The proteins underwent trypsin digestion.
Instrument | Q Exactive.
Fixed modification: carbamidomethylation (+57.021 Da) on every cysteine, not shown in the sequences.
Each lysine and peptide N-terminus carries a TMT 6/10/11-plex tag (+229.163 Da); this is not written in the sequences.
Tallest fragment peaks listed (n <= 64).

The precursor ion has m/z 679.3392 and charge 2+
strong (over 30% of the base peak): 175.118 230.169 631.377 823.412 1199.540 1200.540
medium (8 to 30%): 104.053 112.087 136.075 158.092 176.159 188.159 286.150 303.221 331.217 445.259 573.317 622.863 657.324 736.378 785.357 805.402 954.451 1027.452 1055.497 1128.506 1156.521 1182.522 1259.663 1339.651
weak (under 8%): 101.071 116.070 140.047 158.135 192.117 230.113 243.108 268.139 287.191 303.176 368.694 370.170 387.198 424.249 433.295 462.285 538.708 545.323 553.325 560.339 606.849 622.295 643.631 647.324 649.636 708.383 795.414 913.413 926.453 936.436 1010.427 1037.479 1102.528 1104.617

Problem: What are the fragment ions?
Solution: 175.118 is y1 +R, 303.176 is y2 +Q, 622.295 is y5 +SMT, 785.357 is y6 +Y, 913.413 is y7 +Q, 1027.452 is y8 +N, 331.217 is b1 +T, 445.259 is b2 +N, 573.317 is b3 +Q, 736.378 is b4 +Y, 823.412 is b5 +S, 954.451 is b6 +M, 1055.497 is b7 +T, 158.092 is y1-NH3, 286.150 is y2-NH3, 387.198 is y3-NH3, 1010.427 is y8-NH3, 805.402 is b5-H2O, 936.436 is b6-H2O, 1037.479 is b7-H2O, 303.221 is a1, 545.323 is a3, 708.383 is a4, 795.414 is a5, 926.453 is a6, 101.071 is immonium Q, 104.053 is immonium M, 112.087 is immonium R-NH3, 136.075 is immonium Y, 230.169 is tag ion

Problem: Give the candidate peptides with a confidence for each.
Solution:
#1 TNQYSMTQR (very high)

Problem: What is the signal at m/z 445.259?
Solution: At m/z 445.259: b2, corresponding to the first 2 residues (TN), charge 1+.

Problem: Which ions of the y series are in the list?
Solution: y1, y2, y5, y6, y7 and y8.